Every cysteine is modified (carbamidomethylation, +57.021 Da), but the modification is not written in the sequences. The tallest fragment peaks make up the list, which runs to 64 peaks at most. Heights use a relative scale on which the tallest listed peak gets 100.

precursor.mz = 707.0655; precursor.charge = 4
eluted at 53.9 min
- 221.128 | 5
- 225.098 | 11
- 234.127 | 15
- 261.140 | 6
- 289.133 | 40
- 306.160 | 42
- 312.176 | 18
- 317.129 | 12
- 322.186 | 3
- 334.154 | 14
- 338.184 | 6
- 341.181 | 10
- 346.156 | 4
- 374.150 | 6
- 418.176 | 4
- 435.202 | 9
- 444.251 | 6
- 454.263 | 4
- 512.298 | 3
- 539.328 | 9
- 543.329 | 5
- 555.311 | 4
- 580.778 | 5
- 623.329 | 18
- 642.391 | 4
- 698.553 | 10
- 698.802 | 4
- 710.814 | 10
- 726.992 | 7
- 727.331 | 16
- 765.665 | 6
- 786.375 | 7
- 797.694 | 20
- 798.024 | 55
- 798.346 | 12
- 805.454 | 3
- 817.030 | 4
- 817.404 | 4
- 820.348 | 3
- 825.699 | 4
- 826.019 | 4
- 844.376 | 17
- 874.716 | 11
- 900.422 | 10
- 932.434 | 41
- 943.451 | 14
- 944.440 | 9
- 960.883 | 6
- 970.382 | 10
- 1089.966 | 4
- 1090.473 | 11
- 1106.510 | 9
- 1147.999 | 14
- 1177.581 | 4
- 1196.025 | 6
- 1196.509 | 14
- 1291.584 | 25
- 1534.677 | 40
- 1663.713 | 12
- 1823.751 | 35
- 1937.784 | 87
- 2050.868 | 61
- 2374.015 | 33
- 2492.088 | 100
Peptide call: WFTPDKLNCENEMLDCENPTRR (0.99)
Elemental formula: C118H181N35O40S3; Theoretical neutral mass: 2824.2367 Da; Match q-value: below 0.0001; From protein: Multicopper oxidase (SMACR_03042, A0A8S8ZTW7); Neutral mass: 2824.233 Da
Peak annotations: [(306.160, "a2+"), (322.186, "y5++"), (334.154, "b2+"), (341.181, "int PDK"), (435.202, "b3+"), (454.263, "int PDKL"), (580.778, "y9++"), (710.814, "y11++"), (726.992, "y17+++"), (727.331, "y17+++ 13C"), (932.434, "y7+"), (960.883, "y15-NH3++"), (1196.025, "y19++"), (1291.584, "b10+"), (1663.713, "y13+"), (1823.751, "y14+"), (1937.784, "y15+"), (2050.868, "y16+"), (2374.015, "y19-NH3+"), (2492.088, "y20+")]

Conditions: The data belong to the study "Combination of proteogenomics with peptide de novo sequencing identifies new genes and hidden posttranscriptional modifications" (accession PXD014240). Source organism: Sordaria macrospora. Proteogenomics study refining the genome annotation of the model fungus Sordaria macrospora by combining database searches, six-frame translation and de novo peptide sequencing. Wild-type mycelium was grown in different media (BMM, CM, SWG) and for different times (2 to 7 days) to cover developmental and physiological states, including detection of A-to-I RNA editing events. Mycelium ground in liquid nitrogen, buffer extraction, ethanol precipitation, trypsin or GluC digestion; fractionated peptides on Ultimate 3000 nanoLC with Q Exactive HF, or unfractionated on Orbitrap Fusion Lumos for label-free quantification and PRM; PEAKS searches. Digested with trypsin.